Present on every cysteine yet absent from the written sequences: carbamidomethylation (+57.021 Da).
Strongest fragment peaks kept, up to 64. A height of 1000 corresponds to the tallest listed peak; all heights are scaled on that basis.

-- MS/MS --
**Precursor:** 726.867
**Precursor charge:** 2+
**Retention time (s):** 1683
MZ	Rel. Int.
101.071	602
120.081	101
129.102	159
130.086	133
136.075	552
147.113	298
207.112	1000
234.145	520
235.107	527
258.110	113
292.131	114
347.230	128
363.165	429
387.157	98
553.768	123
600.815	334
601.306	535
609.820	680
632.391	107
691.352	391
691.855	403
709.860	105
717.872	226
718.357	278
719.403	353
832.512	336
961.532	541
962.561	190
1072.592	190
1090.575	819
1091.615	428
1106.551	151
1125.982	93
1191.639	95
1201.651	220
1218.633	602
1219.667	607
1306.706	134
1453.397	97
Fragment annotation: 147.113 [y_1], 234.145 [y_2], 347.230 [y_3], 719.403 [y_6], 961.532 [y_8], 1090.575 [y_9], 1218.633 [y_10], 609.820 [y_10^2], 691.352 [y_11^2], 235.107 [b_2], 363.165 [b_3], 129.102 [y_1-18], 130.086 [y_1-17], 600.815 [y_10-18^2], 207.112 [a_2], 718.357 [parent-17^2], 258.110 [QE internal], 292.131 [YQ internal], 101.071 [Q immonium], 136.075 [Y immonium], 691.855 [y_11^2 13C]
Best candidate: AYQEELSRELSK - 0.99
Mods: none
Molecular formula: C62H101N17O23
Calculated mass: 1451.7256 Da
Bond coverage: 8 of 11
Source protein: TRIO and F-actin-binding protein (TRIOBP, Q9H2D6)
Position in protein: 2165-2176

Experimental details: Organism: Homo sapiens. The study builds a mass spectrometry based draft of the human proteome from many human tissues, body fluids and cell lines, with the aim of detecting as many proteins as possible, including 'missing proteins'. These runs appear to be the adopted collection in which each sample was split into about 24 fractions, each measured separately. Cleaved with trypsin. Fragmentation | HCD.